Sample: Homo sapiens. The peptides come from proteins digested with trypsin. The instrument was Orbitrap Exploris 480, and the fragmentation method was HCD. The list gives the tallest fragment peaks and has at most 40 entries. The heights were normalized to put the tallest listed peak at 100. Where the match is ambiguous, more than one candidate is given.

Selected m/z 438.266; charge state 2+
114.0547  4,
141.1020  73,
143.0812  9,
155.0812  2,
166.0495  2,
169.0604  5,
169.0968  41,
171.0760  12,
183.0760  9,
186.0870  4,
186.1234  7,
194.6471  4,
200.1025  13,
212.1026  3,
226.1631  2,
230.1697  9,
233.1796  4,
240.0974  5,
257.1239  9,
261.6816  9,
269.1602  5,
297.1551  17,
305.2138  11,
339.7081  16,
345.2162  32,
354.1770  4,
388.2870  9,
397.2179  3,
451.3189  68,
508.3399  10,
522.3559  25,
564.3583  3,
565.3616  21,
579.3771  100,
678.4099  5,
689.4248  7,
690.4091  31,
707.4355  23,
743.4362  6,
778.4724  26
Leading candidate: AGAPGK(+304.21)A [favoured, 75%]
Observed mass: 874.517 Da
Ion assignments: 200.1025 is b3, 269.1602 is a4, 297.1551 is b4, 305.2138 is intact tag, 354.1770 is b5, 522.3559 is y2, 579.3771 is y3